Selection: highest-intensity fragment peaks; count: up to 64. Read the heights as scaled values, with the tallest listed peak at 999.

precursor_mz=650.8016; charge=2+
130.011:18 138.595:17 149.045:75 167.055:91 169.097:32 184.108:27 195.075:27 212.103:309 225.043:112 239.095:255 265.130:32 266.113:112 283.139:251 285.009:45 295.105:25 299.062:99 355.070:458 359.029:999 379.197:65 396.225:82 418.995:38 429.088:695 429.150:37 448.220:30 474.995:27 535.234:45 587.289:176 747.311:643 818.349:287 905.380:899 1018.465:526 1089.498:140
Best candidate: NPALSAPDEC(cam)AR [high]
Modifications: carbamidomethylation on C10
Theoretical neutral mass: 1299.5877 Da
Precursor error: +0.7 ppm
Bonds covered: 6 of 11
Observed mass: 1299.589 Da
Order not shown by the fragments: N1-P2, P7-D8, E9-R12
Identified fragments:
| m/z | ion |
|---|---|
| 169.097 | PA internal |
| 184.108 | a2 |
| 195.075 | b2-NH3 |
| 212.103 | b2 |
| 265.130 | b3-H2O |
| 266.113 | b3-NH3 |
| 283.139 | b3 |
| 379.197 | b4-NH3 |
| 396.225 | b4 |
| 535.234 | y4 |
| 747.311 | y6 |
| 818.349 | y7 |
| 905.380 | y8 |
| 1018.465 | y9 |
| 1089.498 | y10 |

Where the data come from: Organisms in this study: Spodoptera frugiperda and Trichoplusia ni. Cleaved with trypsin. Note that fragments of known charge are reported as if singly charged.